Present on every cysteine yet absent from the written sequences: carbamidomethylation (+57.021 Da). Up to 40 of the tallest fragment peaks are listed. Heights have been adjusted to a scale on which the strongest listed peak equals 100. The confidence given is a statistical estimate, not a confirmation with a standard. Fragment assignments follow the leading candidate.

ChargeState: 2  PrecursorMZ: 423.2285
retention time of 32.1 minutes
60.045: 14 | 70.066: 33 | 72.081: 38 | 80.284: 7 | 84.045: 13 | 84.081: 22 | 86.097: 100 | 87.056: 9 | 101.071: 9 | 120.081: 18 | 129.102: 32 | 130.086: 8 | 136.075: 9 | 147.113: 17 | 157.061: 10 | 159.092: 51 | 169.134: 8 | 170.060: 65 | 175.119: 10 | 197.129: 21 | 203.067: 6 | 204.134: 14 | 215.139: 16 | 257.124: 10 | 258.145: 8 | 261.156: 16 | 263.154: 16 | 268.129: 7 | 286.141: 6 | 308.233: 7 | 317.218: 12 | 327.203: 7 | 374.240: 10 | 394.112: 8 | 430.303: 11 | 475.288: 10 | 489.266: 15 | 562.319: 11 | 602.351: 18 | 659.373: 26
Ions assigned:
* 147.113 = y1
* 261.156 = y2
* 374.240 = y3
* 475.288 = y4
* 562.319 = y5
* 659.373 = y6
* 129.102 = y1-H2O
* 130.086 = y1-NH3
* 268.129 = internal PST-H2O
* 286.141 = internal PST
* 60.045 = immonium S
* 70.066 = immonium P
* 84.081 = immonium K-NH3
* 86.097 = immonium L/I
* 87.056 = immonium N
* 159.092 = immonium W
Sequence: WPSTINK, very strong, 99%
Modifications: none; Elemental formula: C39H60N10O11; Mass error: -2.2 ppm; Bonds covered: 6 of 6; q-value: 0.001; Order not fixed by the main ion series: none

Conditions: The sample was prepared from Schistosoma mansoni. Sample details: material: esophageal fragment; time: adult, 45 days after mouse infection. Protein digestion was performed with trypsin.